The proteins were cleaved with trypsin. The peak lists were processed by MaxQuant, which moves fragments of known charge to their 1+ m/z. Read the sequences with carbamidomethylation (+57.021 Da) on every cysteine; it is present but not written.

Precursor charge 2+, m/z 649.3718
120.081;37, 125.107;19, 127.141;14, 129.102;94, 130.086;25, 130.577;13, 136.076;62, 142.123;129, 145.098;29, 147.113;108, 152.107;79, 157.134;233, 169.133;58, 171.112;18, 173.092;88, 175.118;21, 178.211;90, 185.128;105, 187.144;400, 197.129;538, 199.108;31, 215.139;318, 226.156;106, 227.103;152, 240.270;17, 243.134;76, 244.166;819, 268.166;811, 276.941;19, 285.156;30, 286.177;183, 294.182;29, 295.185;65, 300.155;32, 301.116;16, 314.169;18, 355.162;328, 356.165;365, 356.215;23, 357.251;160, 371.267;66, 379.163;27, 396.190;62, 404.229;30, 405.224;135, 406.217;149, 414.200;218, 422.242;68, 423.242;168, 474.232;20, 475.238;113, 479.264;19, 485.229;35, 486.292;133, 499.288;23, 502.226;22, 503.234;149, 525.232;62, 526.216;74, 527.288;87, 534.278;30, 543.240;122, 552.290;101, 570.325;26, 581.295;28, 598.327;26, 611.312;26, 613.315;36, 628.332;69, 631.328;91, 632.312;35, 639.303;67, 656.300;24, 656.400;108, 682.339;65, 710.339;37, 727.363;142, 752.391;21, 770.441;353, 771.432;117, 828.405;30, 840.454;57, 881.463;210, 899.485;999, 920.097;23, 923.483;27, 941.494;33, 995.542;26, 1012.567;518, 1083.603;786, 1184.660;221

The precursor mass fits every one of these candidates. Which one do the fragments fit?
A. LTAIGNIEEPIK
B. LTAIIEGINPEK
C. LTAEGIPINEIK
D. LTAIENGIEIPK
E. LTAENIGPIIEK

Chosen: D (LTAIENGIEIPK).

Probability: 0.99
Interpreted peaks: 147.11 y1 | 244.17 y2 | 357.25 y3 | 486.29 y4 | 656.40 y6 | 770.44 y7 | 899.49 y8 | 1012.57 y9 | 1083.60 y10 | 1184.66 y11 | 215.14 b2 | 286.18 b3 | 941.49 b9 | 129.10 y1-H2O | 130.09 y1-NH3 | 226.16 y2-H2O | 995.54 y9-NH3 | 197.13 b2-H2O | 268.17 b3-H2O | 682.34 b7-NH3 | 923.48 b9-H2O | 187.14 a2 | 145.10 internal-TA-CO | 157.13 internal-AI-CO | 171.11 internal-GI | 173.09 internal-TA | 185.13 internal-AI | 243.13 internal-IE | 285.16 internal-NGI | 300.16 internal-GIE | 301.12 internal-ENG | 314.17 internal-AIE | 356.22 internal-IEI | 414.20 internal-IENG